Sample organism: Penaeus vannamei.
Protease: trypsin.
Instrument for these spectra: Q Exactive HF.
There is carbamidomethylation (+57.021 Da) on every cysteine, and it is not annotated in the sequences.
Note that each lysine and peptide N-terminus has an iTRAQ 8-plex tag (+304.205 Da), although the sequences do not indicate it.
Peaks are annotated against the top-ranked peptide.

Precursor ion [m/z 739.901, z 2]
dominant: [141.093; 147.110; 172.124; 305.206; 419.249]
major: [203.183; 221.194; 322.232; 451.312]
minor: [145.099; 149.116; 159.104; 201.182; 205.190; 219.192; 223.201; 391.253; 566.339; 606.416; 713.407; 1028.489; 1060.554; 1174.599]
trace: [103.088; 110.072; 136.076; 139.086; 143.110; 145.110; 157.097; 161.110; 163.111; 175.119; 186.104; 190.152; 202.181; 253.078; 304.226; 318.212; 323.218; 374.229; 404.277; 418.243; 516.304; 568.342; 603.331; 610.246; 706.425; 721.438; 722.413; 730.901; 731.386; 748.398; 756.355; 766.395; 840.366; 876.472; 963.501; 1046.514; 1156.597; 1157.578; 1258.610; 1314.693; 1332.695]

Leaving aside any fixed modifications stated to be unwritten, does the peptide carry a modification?
None.

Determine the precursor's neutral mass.
Evaluating 2 × (m/z − 1.00728) gives 1477.787 Da.

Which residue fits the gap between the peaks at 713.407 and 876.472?
That is a gap of 163.065, so it matches tyrosine (Y) (residue mass 163.063).

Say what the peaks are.
ion	m/z
y1 +K	451.312
y2 +D	566.339
y3 +F	713.407
y4 +Y	876.472
y5 +S	963.501
y6 +P	1060.554
b1 +N	419.249
b2 +P	516.304
b3 +S	603.331
b4 +Y	766.395
b6 +FD	1028.489
a1	391.253
parent-H2O(2+)	730.901
parent-NH3(2+)	731.386
internal-PSYFD	610.246
imm. Y	136.076

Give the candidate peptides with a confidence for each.
NPSYFDK
ID confidence: very likely, 90%